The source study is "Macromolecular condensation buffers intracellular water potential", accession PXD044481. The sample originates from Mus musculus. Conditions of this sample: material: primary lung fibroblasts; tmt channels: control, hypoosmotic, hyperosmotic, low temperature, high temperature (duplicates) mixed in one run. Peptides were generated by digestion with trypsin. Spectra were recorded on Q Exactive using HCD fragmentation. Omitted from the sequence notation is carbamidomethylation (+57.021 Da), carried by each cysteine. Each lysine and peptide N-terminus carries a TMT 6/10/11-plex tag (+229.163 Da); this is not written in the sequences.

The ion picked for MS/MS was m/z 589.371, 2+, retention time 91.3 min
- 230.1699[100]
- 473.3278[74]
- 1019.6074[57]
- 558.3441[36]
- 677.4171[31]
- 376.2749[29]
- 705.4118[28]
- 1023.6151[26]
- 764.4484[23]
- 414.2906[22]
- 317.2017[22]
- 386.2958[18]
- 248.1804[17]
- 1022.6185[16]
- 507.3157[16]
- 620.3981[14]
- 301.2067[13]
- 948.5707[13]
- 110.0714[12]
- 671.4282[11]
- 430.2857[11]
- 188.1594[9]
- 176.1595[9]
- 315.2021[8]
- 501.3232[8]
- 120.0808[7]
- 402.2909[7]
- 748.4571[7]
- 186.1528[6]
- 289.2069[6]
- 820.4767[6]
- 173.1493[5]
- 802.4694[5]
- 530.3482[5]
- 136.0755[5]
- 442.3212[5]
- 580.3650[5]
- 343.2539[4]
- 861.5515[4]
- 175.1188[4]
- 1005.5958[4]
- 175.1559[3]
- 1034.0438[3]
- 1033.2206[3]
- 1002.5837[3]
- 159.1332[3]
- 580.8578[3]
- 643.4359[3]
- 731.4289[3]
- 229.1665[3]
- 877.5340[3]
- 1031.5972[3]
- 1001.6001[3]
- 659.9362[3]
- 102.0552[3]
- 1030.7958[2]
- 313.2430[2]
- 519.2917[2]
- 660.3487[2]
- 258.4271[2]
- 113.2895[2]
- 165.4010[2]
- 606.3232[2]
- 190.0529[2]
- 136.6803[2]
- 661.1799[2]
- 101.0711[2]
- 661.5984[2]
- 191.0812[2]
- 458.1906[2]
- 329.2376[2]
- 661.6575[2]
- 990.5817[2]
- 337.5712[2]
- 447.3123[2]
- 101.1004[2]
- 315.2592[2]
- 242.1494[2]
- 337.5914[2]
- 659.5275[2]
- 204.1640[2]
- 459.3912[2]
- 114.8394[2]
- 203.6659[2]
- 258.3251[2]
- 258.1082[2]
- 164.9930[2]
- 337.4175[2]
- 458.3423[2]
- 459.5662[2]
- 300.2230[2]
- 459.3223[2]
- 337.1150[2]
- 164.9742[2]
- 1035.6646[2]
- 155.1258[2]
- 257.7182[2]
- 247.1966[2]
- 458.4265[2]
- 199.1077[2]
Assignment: SIAGSR(cit)K
ID confidence: 60%
What each peak is:
y1 376.2749
y3 620.3981
y4 677.4171
y5 748.4571
y6 861.5515
b1 317.2017
b2 430.2857
b3 501.3232
b4 558.3441
b6 802.4694
y5-NH3 731.4289
a1 289.2069
a2 402.2909
a3 473.3278
a4 530.3482
precursor-H2O 2+ 580.3650
precursor-NH3 2+ 580.8578
IAG internal 242.1494
intact tag 230.1699